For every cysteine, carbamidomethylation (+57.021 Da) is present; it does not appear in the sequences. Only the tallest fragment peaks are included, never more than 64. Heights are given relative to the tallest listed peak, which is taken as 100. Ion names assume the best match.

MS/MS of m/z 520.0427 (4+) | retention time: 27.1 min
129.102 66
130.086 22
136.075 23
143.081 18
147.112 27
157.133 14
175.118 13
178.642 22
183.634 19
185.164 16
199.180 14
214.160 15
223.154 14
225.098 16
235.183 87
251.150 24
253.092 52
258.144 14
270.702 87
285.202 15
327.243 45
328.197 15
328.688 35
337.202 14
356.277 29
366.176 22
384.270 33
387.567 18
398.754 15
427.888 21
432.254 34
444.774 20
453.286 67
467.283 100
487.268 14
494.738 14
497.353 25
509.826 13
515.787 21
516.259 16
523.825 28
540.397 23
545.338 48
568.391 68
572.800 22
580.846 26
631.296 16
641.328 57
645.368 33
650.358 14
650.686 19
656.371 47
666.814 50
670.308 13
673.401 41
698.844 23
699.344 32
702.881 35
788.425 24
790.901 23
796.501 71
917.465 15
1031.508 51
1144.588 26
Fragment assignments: y1-H2O+ (129.102); y1-NH3+ (130.086); y1+ (147.112); b3-H2O++ (183.634); int HL-CO (223.154); int DH-CO (225.098); int HL (251.150); int DH (253.092); y2-H2O+ (258.144); b2+ (285.202); y5-H2O++ (328.197); y5-NH3++ (328.688); y5++ (337.202); a3+ (356.277); int IDH (366.176); b3+ (384.270); b10+++ (387.567); b7++ (398.754); y10+++ (427.888); y3+ (432.254); b8++ (467.283); b4+ (497.353); parent-NH3++++ (515.787); y8++ (516.259); b9++ (523.825); a5+ (540.397); y4+ (545.338); b5+ (568.391); y9++ (572.800); b10++ (580.846); y10++ (641.328); b11++ (645.368); y5-NH3+ (656.371); y5+ (673.401); y11++ (698.844); y11++ iso1 (699.344); b12++ (702.881); y6+ (788.425); y13++ (790.901); b7+ (796.501); y7+ (917.465); y8+ (1031.508); y9+ (1144.588)
Potential peptides:
1. RKVLAIDHLNEDQLREK: 0.99
Chemical formula: C89H153N29O28; Mass error: -1.1 ppm; From protein: Troponin T, cardiac muscle (TNNT2, P45379); Protein's organism: Homo sapiens; Precursor neutral mass: 2076.142 Da

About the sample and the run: Taxonomy: Homo sapiens. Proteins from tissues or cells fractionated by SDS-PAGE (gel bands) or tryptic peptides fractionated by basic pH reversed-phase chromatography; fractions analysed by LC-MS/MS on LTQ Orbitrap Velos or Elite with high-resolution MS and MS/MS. Sample details: clinical group: histologically normal; time: fetal; material: heart; extract: basic reversed-phase peptide fractionation; method: basic reversed-phase fractionation, LTQ Orbitrap Elite; fraction: 17. Digestion: trypsin. Dissociation method: HCD.